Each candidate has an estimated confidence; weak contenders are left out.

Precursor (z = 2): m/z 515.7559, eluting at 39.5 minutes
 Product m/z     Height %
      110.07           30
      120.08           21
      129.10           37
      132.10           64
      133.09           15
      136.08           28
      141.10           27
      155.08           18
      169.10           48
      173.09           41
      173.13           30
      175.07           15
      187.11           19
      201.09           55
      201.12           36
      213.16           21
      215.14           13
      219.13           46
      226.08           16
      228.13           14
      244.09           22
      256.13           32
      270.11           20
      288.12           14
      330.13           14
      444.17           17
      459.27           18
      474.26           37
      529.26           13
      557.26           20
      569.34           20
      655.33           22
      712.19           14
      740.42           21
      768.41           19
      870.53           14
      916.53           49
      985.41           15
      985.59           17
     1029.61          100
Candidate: AEENIPASSL (99%)
PTMs: none
Theoretical neutral mass: 1029.4979 Da
Mass error: -0.6 ppm
Matched intensity: 34%
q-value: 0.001
From protein: Integrator complex subunit 6 (INTS6, Q9UL03)
Position in protein: 784-793
Taxon: Homo sapiens
Measured neutral mass: 1029.497 Da
Explained peaks:
132.10: y1+
173.09: a2+
201.09: b2+
201.12: y2-H2O+
219.13: y2+
256.13: internal PAS
330.13: b3+
444.17: b4+
474.26: y5+
529.26: a5+
557.26: b5+

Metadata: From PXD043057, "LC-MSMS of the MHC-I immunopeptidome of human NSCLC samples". Sample organism: Homo sapiens. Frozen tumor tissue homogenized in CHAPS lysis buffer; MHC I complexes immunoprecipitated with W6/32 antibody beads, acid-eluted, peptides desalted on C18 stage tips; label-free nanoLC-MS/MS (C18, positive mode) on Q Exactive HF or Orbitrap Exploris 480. The sample: material: lung tumor tissue; clinical group: non-small cell lung carcinoma; extract: MHC class I immunoprecipitation (W6/32), eluted peptides. No protease digestion was performed before the peptides were measured.